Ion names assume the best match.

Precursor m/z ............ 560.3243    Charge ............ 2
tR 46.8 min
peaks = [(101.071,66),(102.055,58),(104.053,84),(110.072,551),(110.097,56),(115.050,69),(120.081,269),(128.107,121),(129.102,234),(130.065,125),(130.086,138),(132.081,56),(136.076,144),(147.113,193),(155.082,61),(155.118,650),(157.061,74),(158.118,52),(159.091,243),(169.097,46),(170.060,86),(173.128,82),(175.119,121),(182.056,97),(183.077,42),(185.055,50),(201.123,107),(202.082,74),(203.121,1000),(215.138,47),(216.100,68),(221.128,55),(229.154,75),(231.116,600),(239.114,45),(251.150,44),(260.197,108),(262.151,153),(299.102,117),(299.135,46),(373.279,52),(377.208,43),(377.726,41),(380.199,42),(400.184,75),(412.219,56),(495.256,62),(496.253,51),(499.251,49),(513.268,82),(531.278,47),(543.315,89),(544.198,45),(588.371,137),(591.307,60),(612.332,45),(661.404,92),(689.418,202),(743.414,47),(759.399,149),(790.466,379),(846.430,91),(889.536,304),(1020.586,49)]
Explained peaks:
m/z 203.121: a2
m/z 231.116: b2
m/z 790.466: y8
m/z 889.536: y9
m/z 129.102: y1-H2O
m/z 689.418: y7
m/z 147.113: y1
m/z 130.086: y1-NH3
m/z 588.371: y6
m/z 260.197: y2
m/z 104.053: imm. M
m/z 216.100: int TGG
m/z 373.279: y3
Suggested sequence: VMVTTGGTILK (near certain)
Modified residues: none; Chemical formula: C49H90N12O15S; Precursor mass error: -2.6 ppm; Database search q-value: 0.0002; Protein: ATP-dependent RNA helicase me31b (me31B, P23128); Position in protein: 157-167; Species: Drosophila melanogaster; Residues whose order the peaks leave open: V1-M2, G6-T8

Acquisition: Species: Drosophila melanogaster. Digestion of the proteins employed trypsin. The fragmentation method was HCD, and the measurements were made on Q Exactive.